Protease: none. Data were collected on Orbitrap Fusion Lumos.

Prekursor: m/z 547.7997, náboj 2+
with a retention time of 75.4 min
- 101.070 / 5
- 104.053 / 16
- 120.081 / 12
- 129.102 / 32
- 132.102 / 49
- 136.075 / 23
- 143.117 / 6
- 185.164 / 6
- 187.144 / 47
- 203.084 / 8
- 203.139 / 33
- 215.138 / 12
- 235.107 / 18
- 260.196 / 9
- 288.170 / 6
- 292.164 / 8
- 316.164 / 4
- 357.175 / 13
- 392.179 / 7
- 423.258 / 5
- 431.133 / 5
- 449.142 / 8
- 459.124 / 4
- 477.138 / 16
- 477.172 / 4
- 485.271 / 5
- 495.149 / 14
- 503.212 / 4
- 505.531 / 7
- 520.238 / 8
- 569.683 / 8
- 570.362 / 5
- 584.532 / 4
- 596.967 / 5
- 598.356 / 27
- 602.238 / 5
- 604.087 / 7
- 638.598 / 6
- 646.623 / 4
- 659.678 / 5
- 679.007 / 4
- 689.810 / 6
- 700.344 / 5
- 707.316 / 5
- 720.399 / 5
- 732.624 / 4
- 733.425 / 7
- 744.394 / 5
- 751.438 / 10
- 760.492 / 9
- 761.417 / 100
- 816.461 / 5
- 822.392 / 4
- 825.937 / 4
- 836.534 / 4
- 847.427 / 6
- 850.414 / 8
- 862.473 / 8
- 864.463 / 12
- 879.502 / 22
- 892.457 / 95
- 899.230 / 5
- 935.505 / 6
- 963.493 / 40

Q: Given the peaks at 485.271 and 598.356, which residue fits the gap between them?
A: That is a gap of 113.085, so it matches leucine or isoleucine (L/I) (residue mass 113.084).

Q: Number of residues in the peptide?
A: Residues: 9.

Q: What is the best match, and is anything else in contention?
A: KLQDLYMAL
Match probability: 99%
Other candidates: none

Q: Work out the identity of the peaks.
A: 101.070 (immonium Q), 104.053 (immonium M), 132.102 (y1), 136.075 (immonium Y), 203.084 (internal MA), 203.139 (y2), 357.175 (internal LQD), 392.179 (internal DLY), 485.271 (b4), 520.238 (internal QDLY), 570.362 (a5), 598.356 (b5), 733.425 (a6), 744.394 (b6-NH3), 761.417 (b6), 864.463 (a7), 892.457 (b7), 935.505 (a8), 963.493 (b8)

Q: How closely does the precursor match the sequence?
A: Theoretical m/z 547.7994; mass error +0.6 ppm.

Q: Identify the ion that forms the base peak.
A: Assignment for m/z 761.417: b6, i.e. the first 6 residues (KLQDLY), charge 1+.

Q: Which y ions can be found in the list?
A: y1 and y2.

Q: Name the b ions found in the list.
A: b4, b5, b6, b7 and b8.